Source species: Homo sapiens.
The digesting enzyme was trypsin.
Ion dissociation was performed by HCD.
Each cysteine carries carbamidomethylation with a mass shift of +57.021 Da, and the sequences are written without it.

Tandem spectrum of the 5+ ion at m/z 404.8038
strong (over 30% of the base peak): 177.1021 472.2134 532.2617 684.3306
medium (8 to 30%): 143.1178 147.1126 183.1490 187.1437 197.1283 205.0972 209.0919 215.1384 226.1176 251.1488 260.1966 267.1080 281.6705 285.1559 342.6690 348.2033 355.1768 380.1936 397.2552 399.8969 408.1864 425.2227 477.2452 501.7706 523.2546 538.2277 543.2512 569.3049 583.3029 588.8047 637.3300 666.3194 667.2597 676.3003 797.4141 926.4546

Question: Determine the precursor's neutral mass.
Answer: Mass (neutral) 2018.983 Da, computed as (m/z − 1.00728) × 5.

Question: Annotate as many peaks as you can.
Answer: 147.1126 = y(1), 260.1966 = y(2), 397.2552 = y(3), 569.3049 = y(5), 285.1559 = y(5)^2, 684.3306 = y(6), 342.6690 = y(6)^2, 797.4141 = y(7), 926.4546 = y(8), 532.2617 = y(9)^2, 355.1768 = y(9)^3, 588.8047 = y(10)^2, 637.3300 = y(11)^2, 425.2227 = y(11)^3, 205.0972 = b(2), 676.3003 = b(6), 666.3194 = y(6)-18, 523.2546 = y(9)-18^2, 177.1021 = a(2), 251.1488 = int. LH, 267.1080 = int. HE, 348.2033 = int. PLH, 380.1936 = int. LHE, 472.2134 = int. NKND, 477.2452 = int. PLHE

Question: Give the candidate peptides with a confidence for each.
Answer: GFNKNDAPLHEIN(deam)GDHLK [0.99]

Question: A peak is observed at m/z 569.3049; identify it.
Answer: At m/z 569.3049 the ion is y(5), which denotes the last 5 residues (GDHLK), charge 1+.

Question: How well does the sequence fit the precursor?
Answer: Calculation gives m/z 404.8035, hence an error of +0.8 ppm.

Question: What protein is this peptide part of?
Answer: Glypican-4 (GPC4, O75487), residues 41 to 58.

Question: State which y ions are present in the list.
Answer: y1, y2, y3, y5, y6, y7, y8, y9, y10 and y11.